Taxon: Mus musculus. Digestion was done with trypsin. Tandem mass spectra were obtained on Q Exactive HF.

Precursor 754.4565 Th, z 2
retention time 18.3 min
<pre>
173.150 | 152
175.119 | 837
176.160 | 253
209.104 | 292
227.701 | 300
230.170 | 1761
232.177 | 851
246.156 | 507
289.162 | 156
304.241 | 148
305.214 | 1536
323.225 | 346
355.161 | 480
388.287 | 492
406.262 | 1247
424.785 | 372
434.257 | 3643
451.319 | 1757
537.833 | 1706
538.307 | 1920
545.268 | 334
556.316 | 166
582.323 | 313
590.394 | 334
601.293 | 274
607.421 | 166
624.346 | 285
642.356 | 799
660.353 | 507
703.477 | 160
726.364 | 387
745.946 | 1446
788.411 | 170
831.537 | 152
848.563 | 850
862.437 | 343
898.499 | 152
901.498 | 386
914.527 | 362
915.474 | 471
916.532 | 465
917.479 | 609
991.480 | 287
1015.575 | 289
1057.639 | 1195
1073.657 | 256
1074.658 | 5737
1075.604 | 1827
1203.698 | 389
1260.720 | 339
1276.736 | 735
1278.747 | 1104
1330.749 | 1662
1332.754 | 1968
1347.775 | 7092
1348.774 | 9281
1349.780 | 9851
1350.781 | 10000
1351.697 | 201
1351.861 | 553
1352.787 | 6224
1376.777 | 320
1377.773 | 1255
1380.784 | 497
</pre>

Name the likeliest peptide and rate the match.
[TMTpro]-EPEQLRK[TMTpro], confident, 99%

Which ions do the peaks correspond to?
intact tag (305.21), internal-PEQ (355.16), a1 (406.26), y4²⁺ (424.79), b1 (434.26), y1 (451.32), y6²⁺ (537.83), y2-NH3 (590.39), y2 (607.42), internal-PEQLR (624.35), b3 (660.35), y3-NH3 (703.48), parent-NH3²⁺ (745.95), b4 (788.41), y4-NH3 (831.54), y4 (848.56), b5 (901.50), y6-NH3 (1057.64), y6 (1074.66)

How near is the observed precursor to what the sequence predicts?
Theory gives m/z 754.4580; the error is then -2.0 ppm.

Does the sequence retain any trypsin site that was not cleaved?
Uncut after R6; total 1.

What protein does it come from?
Heterogeneous nuclear ribonucleoprotein A1 (Hnrnpa1, P49312), residues 9 to 15; number of other genes with the same peptide: 2.